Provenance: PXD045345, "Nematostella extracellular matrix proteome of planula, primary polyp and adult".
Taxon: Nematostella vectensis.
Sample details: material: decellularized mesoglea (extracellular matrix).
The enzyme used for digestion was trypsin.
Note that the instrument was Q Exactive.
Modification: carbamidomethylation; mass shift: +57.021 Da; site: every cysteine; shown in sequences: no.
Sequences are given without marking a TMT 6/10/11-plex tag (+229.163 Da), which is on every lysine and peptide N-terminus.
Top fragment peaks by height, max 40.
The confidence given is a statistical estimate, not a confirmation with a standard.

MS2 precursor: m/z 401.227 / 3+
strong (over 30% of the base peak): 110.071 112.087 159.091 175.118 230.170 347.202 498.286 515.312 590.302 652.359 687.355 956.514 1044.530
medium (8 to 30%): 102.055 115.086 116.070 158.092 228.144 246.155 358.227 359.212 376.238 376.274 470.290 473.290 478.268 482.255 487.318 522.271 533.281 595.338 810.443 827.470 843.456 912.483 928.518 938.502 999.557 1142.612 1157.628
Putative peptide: ERPGWTAR 99%
Modified residues: only the fixed ones
Theoretical neutral mass: 1200.6566 Da
Bond coverage: 7 of 7
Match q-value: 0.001
From protein: Uncharacterized protein (NEMVEDRAFT_v1g233305, A7SK16)
Taxon: Nematostella vectensis
Observed mass: 1200.659 Da
Residues the ladder does not order: none
Peaks accounted for: y1 175.12 | y2 246.16 | y3 347.20 | y4 533.28 | y5 590.30 | y6 687.36 | y7 843.46 | b1 359.21 | b2 515.31 | b6 956.51 | y1-NH3 158.09 | y2-H2O 228.14 | b2-NH3 498.29 | b3-NH3 595.34 | b4-NH3 652.36 | b6-H2O 938.50 | a2 487.32 | a6 928.52 | imm(E) 102.06 | imm(R-NH3) 112.09 | imm(W) 159.09 | intact tag 230.17